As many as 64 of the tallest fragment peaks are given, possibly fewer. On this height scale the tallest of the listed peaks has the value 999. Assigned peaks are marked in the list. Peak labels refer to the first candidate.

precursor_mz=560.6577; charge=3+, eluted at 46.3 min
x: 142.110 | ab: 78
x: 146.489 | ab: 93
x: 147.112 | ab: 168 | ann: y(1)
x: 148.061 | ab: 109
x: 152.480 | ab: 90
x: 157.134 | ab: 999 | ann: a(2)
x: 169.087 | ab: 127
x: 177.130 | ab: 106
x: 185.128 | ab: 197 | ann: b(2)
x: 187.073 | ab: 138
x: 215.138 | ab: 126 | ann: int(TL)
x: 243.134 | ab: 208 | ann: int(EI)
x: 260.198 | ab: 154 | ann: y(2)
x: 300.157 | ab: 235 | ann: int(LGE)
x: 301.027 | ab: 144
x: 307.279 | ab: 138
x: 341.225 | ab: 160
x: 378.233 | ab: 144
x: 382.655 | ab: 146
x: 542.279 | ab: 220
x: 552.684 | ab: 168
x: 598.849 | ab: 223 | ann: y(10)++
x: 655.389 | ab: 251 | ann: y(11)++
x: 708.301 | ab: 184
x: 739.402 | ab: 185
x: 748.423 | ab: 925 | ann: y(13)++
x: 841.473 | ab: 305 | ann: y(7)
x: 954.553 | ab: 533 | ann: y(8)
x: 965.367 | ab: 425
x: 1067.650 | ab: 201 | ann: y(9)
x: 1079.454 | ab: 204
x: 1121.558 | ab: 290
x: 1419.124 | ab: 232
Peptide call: ALGEIEILHTETLLK
Conf.: 99%
Monoisotopic mass: 1678.9505 Da
Backbone bonds with an ion: 8 of 14
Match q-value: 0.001
From protein: Protein EMSY-LIKE 3 (EML3, F4K2F0)
Location: 335-349
Taxon: Arabidopsis thaliana
Measured neutral mass: 1678.951 Da

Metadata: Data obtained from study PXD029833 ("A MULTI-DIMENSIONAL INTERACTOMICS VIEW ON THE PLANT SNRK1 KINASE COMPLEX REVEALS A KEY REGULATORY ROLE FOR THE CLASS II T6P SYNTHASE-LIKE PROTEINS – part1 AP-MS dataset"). Sample species: Arabidopsis thaliana. Digestion of the proteins employed trypsin.